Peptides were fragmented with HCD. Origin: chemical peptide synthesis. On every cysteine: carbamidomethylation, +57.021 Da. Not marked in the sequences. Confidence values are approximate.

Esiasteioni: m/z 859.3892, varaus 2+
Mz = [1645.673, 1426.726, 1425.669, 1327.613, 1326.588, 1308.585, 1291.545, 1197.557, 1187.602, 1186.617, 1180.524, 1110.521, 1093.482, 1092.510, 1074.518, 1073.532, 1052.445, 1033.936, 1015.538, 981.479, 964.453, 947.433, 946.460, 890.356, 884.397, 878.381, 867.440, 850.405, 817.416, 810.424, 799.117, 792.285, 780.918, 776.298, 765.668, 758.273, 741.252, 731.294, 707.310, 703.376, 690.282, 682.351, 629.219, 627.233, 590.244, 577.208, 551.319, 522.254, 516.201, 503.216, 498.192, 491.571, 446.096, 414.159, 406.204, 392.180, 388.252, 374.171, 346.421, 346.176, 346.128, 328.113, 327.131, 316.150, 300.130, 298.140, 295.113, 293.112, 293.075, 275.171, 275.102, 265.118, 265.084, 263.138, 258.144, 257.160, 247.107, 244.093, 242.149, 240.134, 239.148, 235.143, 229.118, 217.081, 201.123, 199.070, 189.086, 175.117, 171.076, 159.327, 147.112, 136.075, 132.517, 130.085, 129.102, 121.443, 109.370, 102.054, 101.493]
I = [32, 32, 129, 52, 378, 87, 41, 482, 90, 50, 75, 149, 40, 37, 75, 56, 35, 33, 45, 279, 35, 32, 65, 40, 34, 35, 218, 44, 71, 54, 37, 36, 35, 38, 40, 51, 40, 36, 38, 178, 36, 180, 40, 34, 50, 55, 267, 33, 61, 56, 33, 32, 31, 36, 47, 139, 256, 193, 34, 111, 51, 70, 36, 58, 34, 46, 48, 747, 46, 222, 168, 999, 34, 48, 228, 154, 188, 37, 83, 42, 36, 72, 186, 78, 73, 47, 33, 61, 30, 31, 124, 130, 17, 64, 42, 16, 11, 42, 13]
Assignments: a1 102.054, y1-18 129.102, y1-17 130.085, imm. Y 136.075, y1 147.112, internal ES-28 189.086, internal ES-18 199.070, internal VE-28 201.123, internal ES 217.081, internal VE 229.118, internal YV-28 235.143, internal IQ 242.149, internal EN 244.093, y2-18 257.160, y2-17 258.144, internal YV 263.138, a2 265.118, b2-18 275.102, y2 275.171, b2 293.112, internal MY 295.113, internal VES-18 298.140, internal NGQ 300.130, internal VES 316.150, b3-18 374.171, y3 388.252, b3 392.180, b4-18 503.216, y4 551.319, b5-18 590.244, y5 682.351, y6 810.424, y7-17 850.405, y7 867.440, b8-18 890.356, y8-17 964.453, y8 981.479, y9-18 1092.510, y9-17 1093.482, y9 1110.521, y10-17 1180.524, y10 1197.557, y11-18 1308.585, y11 1326.588, y12 1425.669
Assignment: EYVESENGQMYIQK
Estimated confidence: 99%
Mods: none
Elemental formula: C74H112N18O27S
Calculated mass: 1716.7665 Da
Precursor mass error: -1.5 ppm
Neutral mass: 1716.764 Da
Order taken from the database: E1-Y2